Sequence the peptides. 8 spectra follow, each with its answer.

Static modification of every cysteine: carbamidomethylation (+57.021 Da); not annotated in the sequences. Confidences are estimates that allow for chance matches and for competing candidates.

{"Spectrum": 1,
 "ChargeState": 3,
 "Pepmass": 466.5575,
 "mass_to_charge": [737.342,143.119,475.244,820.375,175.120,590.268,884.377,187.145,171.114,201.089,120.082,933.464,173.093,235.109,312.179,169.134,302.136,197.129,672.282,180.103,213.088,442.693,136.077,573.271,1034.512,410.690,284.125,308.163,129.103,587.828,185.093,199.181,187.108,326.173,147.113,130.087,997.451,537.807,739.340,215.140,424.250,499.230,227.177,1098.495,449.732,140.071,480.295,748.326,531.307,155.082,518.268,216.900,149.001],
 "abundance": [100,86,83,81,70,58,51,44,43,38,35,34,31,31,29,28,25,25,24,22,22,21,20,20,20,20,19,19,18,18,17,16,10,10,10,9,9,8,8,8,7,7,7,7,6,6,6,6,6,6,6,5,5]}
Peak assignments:
ion	m/z
y1	175.120
y2	312.179
y3	475.244
y4	590.268
y5	737.342
y6	884.377
y6++	442.693
y7	997.451
y7++	499.230
b2	171.114
y6-CH4SO	820.375
y6-CH4SO++	410.690
y7-CH4SO	933.464
y8-CH4SO	1034.512
a2	143.119
int AE-CO	173.093
int TL-CO	187.145
int TL-H2O	197.129
int AE	201.089
int TL	215.140
int AET-H2O	284.125
int AET	302.136
immonium F	120.082
immonium Y	136.077
Leading candidate: VAETLM(+15.99)FDYHR (99%)
Measured neutral mass: 1396.651 Da

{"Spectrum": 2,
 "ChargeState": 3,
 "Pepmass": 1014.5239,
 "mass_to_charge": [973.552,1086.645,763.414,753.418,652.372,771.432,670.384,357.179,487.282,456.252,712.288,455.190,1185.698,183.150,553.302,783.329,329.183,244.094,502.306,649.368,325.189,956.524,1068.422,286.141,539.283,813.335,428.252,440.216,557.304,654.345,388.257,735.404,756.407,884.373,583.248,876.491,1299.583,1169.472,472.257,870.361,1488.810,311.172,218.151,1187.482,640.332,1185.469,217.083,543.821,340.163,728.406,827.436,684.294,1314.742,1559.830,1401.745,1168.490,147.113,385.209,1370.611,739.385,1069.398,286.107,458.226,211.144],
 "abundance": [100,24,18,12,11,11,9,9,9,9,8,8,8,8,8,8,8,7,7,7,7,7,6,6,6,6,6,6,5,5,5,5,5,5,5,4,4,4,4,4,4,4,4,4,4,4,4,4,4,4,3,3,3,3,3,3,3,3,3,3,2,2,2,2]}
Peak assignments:
ion	m/z
y1	147.113
y2	218.151
y4	388.257
y5	502.306
y6	649.368
y6++	325.189
y7	763.414
y8	876.491
y9	973.552
y9++	487.282
y10	1086.645
y10++	543.821
y11	1185.698
y12	1314.742
y14	1488.810
y15	1559.830
b3	244.094
b4	357.179
b5	456.252
b6	557.304
b7	670.384
b8	771.432
y9-NH3	956.524
b6-H2O	539.283
b7-H2O	652.372
b8-H2O	753.418
a4	329.183
a5	428.252
int LP-CO	183.150
int LP	211.144
int SE	217.083
int DGL	286.141
int PNQ	340.163
int DGLV	385.209
int PNQD	455.190
int PINF	472.257
int PNQDQ	583.248
Leading candidate: ADGLVTLTPNQDQEASSEVLPINFNGLAK (99%)
Measured neutral mass: 3040.550 Da

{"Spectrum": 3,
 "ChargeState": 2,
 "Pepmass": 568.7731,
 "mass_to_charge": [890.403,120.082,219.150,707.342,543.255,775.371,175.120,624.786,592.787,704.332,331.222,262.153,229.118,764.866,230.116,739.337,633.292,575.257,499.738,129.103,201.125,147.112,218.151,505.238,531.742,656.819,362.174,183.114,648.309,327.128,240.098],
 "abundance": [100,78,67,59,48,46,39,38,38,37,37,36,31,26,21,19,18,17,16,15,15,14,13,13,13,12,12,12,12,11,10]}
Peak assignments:
ion	m/z
y1	175.120
y2	262.153
y4	505.238
y5	633.292
y6	704.332
y7	775.371
y8	890.403
b3	362.174
a2	219.150
immonium F	120.082
Leading candidate: VFDAAQQDSR (99%)
Measured neutral mass: 1135.532 Da

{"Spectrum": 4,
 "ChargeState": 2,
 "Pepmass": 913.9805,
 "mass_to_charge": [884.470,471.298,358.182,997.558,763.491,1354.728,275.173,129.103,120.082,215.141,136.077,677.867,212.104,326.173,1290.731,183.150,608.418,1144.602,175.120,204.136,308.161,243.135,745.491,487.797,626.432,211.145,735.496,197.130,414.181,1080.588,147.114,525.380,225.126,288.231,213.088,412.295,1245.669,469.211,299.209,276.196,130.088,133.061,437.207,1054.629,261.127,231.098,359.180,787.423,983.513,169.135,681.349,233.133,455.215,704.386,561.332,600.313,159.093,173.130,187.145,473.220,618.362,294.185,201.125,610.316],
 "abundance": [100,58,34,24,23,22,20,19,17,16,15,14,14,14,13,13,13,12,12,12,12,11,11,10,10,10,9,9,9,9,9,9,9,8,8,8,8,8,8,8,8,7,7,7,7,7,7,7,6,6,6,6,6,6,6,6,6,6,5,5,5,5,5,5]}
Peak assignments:
ion	m/z
y1	147.114
y2	204.136
y3	275.173
y5	471.298
y8	787.423
y9	884.470
y10	997.558
y11	1144.602
y13	1354.728
y13++	677.867
b2	243.135
b4	473.220
y1-H2O	129.103
y1-NH3	130.088
y11-CH4SO	1080.588
y13-CH4SO	1290.731
b2-H2O	225.126
b3-H2O	326.173
b4-H2O	455.215
a2	215.141
int VP-CO	169.135
int PL-CO	183.150
int VP	197.130
int PL	211.145
int TE-H2O	213.088
int TE	231.098
int LM(+15.99)-CO	233.133
int LM(+15.99)	261.127
int PLM(+15.99)	358.182
int PGCV	414.181
Leading candidate: ELTEPLM(+15.99)LPGCVPVAGK (99%)
Measured neutral mass: 1825.946 Da

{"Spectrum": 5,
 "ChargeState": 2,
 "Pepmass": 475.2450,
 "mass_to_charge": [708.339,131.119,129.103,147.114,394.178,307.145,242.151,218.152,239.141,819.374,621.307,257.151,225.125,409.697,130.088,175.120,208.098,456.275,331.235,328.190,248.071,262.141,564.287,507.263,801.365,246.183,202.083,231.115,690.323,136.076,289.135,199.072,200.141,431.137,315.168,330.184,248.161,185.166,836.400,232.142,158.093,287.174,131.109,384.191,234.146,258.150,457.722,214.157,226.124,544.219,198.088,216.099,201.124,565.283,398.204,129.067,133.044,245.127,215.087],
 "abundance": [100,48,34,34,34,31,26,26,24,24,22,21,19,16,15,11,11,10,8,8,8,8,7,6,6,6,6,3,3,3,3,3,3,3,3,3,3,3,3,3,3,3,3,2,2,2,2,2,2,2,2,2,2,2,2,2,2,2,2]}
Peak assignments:
ion	m/z
y1	147.114
y2	307.145
y3	394.178
y4	507.263
y5	564.287
y6	621.307
y7	708.339
y8	836.400
b2	242.151
y1-H2O	129.103
y1-NH3	130.088
y2-H2O	289.135
y4-H2O++	245.127
y7-H2O	690.323
y8-NH3	819.374
y8-H2O++	409.697
b2-NH3	225.125
a2	214.157
int QS-H2O	198.088
int LS	201.124
int SGG	202.083
int QS	216.099
int SC	248.071
int SGGL	315.168
immonium C(cam)	133.044
Leading candidate: LQSGGLSCK (99%)
Measured neutral mass: 948.475 Da

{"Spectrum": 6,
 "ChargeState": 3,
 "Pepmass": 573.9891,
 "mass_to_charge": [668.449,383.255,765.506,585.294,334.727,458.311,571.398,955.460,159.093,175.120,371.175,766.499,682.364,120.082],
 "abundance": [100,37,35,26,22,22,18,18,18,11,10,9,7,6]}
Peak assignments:
ion	m/z
y1	175.120
y4	458.311
y5	571.398
y6	668.449
y6++	334.727
y7	765.506
y7++	383.255
b3	371.175
b6	682.364
b9	955.460
int PTLTGD	585.294
immonium W	159.093
Leading candidate: SPWPTLTGDPPLVIAR (90%)
Measured neutral mass: 1718.945 Da

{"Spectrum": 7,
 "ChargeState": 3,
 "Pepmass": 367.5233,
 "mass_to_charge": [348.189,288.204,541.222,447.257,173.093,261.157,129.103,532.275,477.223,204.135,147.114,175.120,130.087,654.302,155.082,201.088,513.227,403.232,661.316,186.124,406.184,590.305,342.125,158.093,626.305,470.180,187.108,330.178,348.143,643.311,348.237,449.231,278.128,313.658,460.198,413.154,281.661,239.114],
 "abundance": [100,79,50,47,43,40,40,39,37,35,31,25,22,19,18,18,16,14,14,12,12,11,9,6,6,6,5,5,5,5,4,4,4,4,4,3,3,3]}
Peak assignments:
ion	m/z
y1	147.114
y2	204.135
y3	261.157
y4	348.189
y5	447.257
b3	342.125
b5	470.180
b6	541.222
b7	654.302
y1-H2O	129.103
y1-NH3	130.087
y2-H2O	186.124
y2-NH3	187.108
y4-H2O	330.178
b3-CH4SO	278.128
b5-CH4SO	406.184
b6-CH4SO	477.223
b7-CH4SO	590.305
a6	513.227
Leading candidate: M(+15.99)GHAGAIVSGGK (99%)
Measured neutral mass: 1099.548 Da

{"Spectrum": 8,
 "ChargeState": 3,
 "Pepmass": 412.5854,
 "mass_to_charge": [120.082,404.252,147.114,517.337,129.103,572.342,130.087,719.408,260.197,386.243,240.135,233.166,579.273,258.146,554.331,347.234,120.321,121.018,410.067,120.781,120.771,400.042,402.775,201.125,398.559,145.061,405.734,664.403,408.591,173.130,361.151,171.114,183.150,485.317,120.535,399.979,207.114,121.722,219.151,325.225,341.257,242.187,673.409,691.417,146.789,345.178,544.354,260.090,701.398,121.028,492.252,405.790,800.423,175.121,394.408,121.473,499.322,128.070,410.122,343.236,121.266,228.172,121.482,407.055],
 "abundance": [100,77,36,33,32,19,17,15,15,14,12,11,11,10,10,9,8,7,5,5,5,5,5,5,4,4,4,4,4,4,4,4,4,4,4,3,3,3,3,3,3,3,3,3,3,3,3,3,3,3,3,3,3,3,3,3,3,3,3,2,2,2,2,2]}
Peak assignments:
ion	m/z
y1	147.114
y2	260.197
y3	347.234
y4	404.252
y5	517.337
y6	664.403
y11++	554.331
b2	228.172
b3	341.257
b5	485.317
b6	572.342
b7	719.408
y1-H2O	129.103
y1-NH3	130.087
y2-H2O	242.187
y4-H2O	386.243
y5-H2O	499.322
b7-H2O	701.398
a7	691.417
int SG	145.061
int IG	171.114
int IS-CO	173.130
int IS	201.125
int ISG-H2O	240.135
int ISG	258.146
int ISGS	345.178
immonium F	120.082
Leading candidate: KVISGSFIGSIK (99%)
Measured neutral mass: 1234.734 Da

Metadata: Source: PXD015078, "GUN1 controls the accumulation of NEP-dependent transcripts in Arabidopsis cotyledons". Origin (species): Arabidopsis thaliana. Digest: trypsin. For these measurements the instrument was Q Exactive.